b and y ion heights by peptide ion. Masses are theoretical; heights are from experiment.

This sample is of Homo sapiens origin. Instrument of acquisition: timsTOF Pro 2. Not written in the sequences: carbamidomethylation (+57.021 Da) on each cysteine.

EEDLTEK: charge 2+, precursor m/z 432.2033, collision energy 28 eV
259.09 32 b_2
276.16 36 y_2
377.20 100 y_3
490.29 30 y_4
605.31 44 y_5
734.36 29 y_6

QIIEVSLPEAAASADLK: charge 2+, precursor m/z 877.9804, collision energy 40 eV
242.15 33 b_2
355.23 100 b_3
375.22 52 y_3
484.28 41 b_4
533.29 14 y_5
583.34 87 b_5
604.33 41 y_6
670.38 32 b_6
675.37 14 y_7
746.40 65 y_8
783.46 38 b_7
972.50 55 y_10
1085.58 72 y_11
1172.62 35 y_12
1271.68 33 y_13

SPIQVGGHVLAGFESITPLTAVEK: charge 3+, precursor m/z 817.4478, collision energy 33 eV
298.18 23 b_3
426.23 75 b_4
446.26 43 y_4
530.30 74 b_11++
547.31 82 y_5
558.81 43 b_12++
632.35 71 b_13++
696.87 18 b_14++
731.89 77 y_14++
740.38 100 b_15++
757.45 16 y_7
788.44 18 y_15++
796.93 92 b_16++
858.49 61 y_8
971.58 79 y_9
988.56 18 b_10
1059.59 34 b_11
1077.08 69 y_21++

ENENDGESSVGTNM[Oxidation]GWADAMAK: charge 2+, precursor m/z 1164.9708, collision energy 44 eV
373.14 23 b_3
420.23 98 y_4
487.18 100 b_4
535.25 44 y_5
606.29 48 y_6
659.23 21 b_6
788.27 56 b_7
849.39 83 y_8
875.30 46 b_8
1110.47 88 y_10
1268.54 21 y_12
1333.51 50 b_13

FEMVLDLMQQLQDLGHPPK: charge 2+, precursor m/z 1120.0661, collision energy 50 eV
244.17 37 y_2
277.12 90 b_2
341.22 100 y_3
408.16 22 b_3
478.28 35 y_4
507.23 40 b_4
535.30 36 y_5
620.31 23 b_5
648.38 65 y_6
735.34 33 b_6
763.41 24 y_7
848.42 29 b_7
891.47 19 y_8
979.46 39 b_8
1004.55 20 y_9
1107.52 16 b_9
1132.61 9 y_10
1235.58 17 b_10
1260.67 8 y_11
1348.66 17 b_11

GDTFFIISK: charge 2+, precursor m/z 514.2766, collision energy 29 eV
234.14 100 y_2
347.23 56 y_3
460.31 33 y_4
607.38 72 y_5
754.45 42 y_6
855.50 15 y_7

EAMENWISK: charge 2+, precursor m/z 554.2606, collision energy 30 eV
234.14 49 y_2
332.13 51 b_3
347.23 63 y_3
533.31 100 y_4
575.21 76 b_5
647.35 77 y_5
761.29 40 b_6
776.39 58 y_6
907.43 34 y_7
961.41 9 b_8
978.47 41 y_8

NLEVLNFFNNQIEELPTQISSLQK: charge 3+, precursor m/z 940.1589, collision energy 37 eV
228.13 90 b_2
275.17 27 y_2
357.18 87 b_3
388.26 28 y_3
456.25 58 b_4
475.29 83 y_4
501.28 98 y_9++
557.83 80 y_10++
562.32 45 y_5
569.33 47 b_5
622.35 24 y_11++
675.40 23 y_6
683.37 89 b_6
686.87 61 y_12++
743.41 27 y_13++
803.46 50 y_7
830.44 100 b_7
864.46 70 y_15++
904.51 55 y_8
921.48 36 y_16++
977.51 16 b_8
995.02 24 y_17++
1001.56 48 y_9
1091.55 26 b_9
1114.65 40 y_10
1125.57 22 y_19++
1182.12 48 y_20++
1205.59 24 b_10
1231.65 27 y_21++
1243.69 11 y_11
1372.73 14 y_12

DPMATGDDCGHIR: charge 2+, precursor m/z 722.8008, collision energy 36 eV
344.13 100 b_3
415.16 70 b_4
425.26 39 y_3
482.28 51 y_4
516.21 66 b_5
573.23 66 b_6
642.31 69 y_5
757.34 16 y_6
803.29 31 b_8
872.37 16 y_7
929.39 64 y_8
1030.44 57 y_9
1101.47 34 y_10
1232.51 14 y_11